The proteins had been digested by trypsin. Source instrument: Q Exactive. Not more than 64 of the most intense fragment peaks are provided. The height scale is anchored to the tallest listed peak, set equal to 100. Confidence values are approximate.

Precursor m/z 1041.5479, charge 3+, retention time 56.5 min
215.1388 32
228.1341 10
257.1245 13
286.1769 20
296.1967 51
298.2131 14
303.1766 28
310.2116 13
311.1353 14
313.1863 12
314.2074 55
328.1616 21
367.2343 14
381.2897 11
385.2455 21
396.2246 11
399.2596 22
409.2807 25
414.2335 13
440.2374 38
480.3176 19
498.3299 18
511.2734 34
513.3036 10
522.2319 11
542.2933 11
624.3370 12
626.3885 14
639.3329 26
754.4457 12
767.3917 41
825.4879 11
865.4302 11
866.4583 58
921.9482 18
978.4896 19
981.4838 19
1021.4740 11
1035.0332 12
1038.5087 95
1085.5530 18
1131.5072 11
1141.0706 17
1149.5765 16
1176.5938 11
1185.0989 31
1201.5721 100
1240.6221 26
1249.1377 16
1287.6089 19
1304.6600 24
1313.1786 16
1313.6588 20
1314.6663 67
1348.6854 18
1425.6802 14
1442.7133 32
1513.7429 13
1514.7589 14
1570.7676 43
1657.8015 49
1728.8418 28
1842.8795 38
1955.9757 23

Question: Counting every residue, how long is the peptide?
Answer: 29 amino acid residues.

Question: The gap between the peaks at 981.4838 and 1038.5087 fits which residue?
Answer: A residue mass of 57.0215, that of glycine (G), matches the observed gap of 57.0249.

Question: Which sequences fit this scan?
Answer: VLTLAQQAQTLLNASGAQLYGDVQQAHQR - 99%

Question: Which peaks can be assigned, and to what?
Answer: 215.1388 [internal LT], 228.1341 [internal LN], 257.1245 [internal QQ], 286.1769 [internal TLA], 296.1967 [b(3)-H2O], 303.1766 [y(2)], 313.1863 [internal LAQ], 314.2074 [b(3)], 328.1616 [internal AQQ], 399.2596 [internal LTLA], 409.2807 [b(4)-H2O], 414.2335 [internal TLAQ], 440.2374 [y(3)], 480.3176 [b(5)-H2O], 498.3299 [b(5)], 511.2734 [y(4)], 626.3885 [b(6)], 639.3329 [y(5)], 754.4457 [b(7)], 767.3917 [y(6)], 825.4879 [b(8)], 866.4583 [y(7)], 921.9482 [y(17)++], 978.4896 [y(18)++], 981.4838 [y(8)], 1021.4740 [y(9)-NH3], 1035.0332 [y(19)++], 1038.5087 [y(9)], 1085.5530 [y(20)++], 1141.0706 [y(21)-NH3++], 1149.5765 [y(21)++], 1176.5938 [y(22)-NH3++], 1185.0989 [y(22)++], 1201.5721 [y(10)], 1240.6221 [y(23)-NH3++], 1249.1377 [y(23)++], 1304.6600 [y(24)-NH3++], 1313.1786 [y(24)++], 1314.6663 [y(11)], 1348.6854 [y(25)++], 1425.6802 [y(12)-NH3], 1442.7133 [y(12)], 1513.7429 [y(13)], 1514.7589 [y(13) 13C], 1570.7676 [y(14)], 1657.8015 [y(15)], 1728.8418 [y(16)], 1842.8795 [y(17)], 1955.9757 [y(18)]

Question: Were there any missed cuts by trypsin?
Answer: None present.

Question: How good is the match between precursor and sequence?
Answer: The m/z should be 1041.5496 in theory, so the error is -1.6 ppm.

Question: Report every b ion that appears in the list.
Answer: b3, b5, b6, b7 and b8.

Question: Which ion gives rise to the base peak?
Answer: That peak, m/z 1201.5721, is y(10): the last 10 residues (YGDVQQAHQR), charge 1+.